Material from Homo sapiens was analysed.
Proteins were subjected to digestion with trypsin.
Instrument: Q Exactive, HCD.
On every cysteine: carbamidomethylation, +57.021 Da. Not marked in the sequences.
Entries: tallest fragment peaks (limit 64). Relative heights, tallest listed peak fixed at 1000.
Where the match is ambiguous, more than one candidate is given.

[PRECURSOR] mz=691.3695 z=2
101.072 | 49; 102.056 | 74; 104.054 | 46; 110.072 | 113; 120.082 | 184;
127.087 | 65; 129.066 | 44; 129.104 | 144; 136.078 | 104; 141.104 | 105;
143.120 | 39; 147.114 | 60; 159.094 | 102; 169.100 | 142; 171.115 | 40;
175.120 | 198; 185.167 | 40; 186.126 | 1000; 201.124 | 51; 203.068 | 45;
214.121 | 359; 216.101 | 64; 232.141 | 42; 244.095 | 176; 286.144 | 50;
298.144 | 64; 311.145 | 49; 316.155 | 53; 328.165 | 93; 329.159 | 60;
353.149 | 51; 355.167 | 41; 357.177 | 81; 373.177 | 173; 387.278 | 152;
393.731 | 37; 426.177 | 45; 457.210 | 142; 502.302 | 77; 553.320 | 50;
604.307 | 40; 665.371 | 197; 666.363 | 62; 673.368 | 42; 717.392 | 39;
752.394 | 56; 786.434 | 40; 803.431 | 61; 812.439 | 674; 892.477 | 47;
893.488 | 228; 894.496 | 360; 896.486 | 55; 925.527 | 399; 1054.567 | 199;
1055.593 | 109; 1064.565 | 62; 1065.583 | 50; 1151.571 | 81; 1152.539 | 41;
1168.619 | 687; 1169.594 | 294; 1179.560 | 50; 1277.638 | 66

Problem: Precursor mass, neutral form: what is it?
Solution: Result 1380.724 Da; calc: (m/z − 1.00728) × 2.

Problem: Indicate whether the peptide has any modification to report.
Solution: None to report.

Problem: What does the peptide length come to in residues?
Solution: 11 residues.

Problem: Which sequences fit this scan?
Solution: NVNEIFYDLVR - confident, 99%

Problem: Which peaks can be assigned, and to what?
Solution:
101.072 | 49 unassigned; 102.056 | 74 imm(E); 104.054 | 46 unassigned; 110.072 | 113 unassigned; 120.082 | 184 imm(F);
127.087 | 65 unassigned; 129.066 | 44 unassigned; 129.104 | 144 unassigned; 136.078 | 104 imm(Y); 141.104 | 105 unassigned;
143.120 | 39 unassigned; 147.114 | 60 unassigned; 159.094 | 102 unassigned; 169.100 | 142 unassigned; 171.115 | 40 unassigned;
175.120 | 198 y1; 185.167 | 40 unassigned; 186.126 | 1000 a2; 201.124 | 51 unassigned; 203.068 | 45 unassigned;
214.121 | 359 b2; 216.101 | 64 internal NE-CO; 232.141 | 42 unassigned; 244.095 | 176 internal NE; 286.144 | 50 unassigned;
298.144 | 64 unassigned; 311.145 | 49 b3-NH3; 316.155 | 53 unassigned; 328.165 | 93 b3; 329.159 | 60 unassigned;
353.149 | 51 unassigned; 355.167 | 41 unassigned; 357.177 | 81 unassigned; 373.177 | 173 unassigned; 387.278 | 152 y3;
393.731 | 37 unassigned; 426.177 | 45 unassigned; 457.210 | 142 b4; 502.302 | 77 y4; 553.320 | 50 unassigned;
604.307 | 40 unassigned; 665.371 | 197 y5; 666.363 | 62 unassigned; 673.368 | 42 unassigned; 717.392 | 39 unassigned;
752.394 | 56 unassigned; 786.434 | 40 unassigned; 803.431 | 61 unassigned; 812.439 | 674 y6; 892.477 | 47 unassigned;
893.488 | 228 unassigned; 894.496 | 360 unassigned; 896.486 | 55 unassigned; 925.527 | 399 y7; 1054.567 | 199 y8;
1055.593 | 109 unassigned; 1064.565 | 62 unassigned; 1065.583 | 50 unassigned; 1151.571 | 81 y9-NH3; 1152.539 | 41 unassigned;
1168.619 | 687 y9; 1169.594 | 294 unassigned; 1179.560 | 50 unassigned; 1277.638 | 66 unassigned